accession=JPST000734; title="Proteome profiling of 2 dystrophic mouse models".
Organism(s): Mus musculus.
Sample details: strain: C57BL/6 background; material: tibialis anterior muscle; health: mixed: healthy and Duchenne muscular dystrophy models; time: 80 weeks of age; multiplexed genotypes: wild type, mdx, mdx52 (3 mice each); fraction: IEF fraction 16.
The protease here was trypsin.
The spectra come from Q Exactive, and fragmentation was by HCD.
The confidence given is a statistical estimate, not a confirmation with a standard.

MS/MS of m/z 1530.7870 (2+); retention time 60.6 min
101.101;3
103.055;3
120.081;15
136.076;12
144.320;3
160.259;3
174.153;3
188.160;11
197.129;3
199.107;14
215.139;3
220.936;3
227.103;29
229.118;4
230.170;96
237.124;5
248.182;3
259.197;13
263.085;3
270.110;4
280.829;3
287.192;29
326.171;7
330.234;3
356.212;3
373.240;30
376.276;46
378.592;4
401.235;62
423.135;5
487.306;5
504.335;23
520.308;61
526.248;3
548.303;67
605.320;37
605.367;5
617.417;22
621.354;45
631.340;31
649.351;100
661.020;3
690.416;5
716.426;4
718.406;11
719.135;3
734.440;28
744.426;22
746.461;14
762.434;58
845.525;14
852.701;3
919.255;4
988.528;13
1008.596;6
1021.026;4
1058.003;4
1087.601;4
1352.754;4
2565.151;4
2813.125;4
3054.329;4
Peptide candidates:
1. [+229.1629]-GNFTLPEVAEC[+57.0215]FDEITYVELQK[+229.1629]	99%
PTMs: a TMT 6/10/11-plex tag on the N-terminus, carbamidomethylation on C11 and a TMT 6/10/11-plex tag on K22
Molecular formula: C133[13C]8H216N28[15N]2O43S
Monoisotopic mass: 3059.5567 Da
Explained intensity: 85%
From protein: Heterogeneous nuclear ribonucleoprotein U (Hnrnpu, Q8VEK3)
Precursor neutral mass: 3059.559 Da
Residues the ladder does not order: P6-E7, A9-T16
What each peak is: 376.276 y_1, 504.335 y_2, 617.417 y_3, 746.461 y_4, 845.525 y_5, 1008.596 y_6, 287.192 b_1, 401.235 b_2, 548.303 b_3, 649.351 b_4, 762.434 b_5, 988.528 b_7, 1087.601 b_8, 487.306 y_2-NH3, 631.340 b_4-H2O, 744.426 b_5-H2O, 259.197 a_1, 373.240 a_2, 520.308 a_3, 621.354 a_4, 734.440 a_5, 197.129 int(TL-H2O), 199.107 int(PE-CO), 215.139 int(TL), 227.103 int(PE), 229.118 int(EV), 326.171 int(PEV), 423.135 int(C[+57.0215]FD), 526.248 int(PEVAE), 120.081 imm. F, 136.076 imm. Y, 230.170 tag ion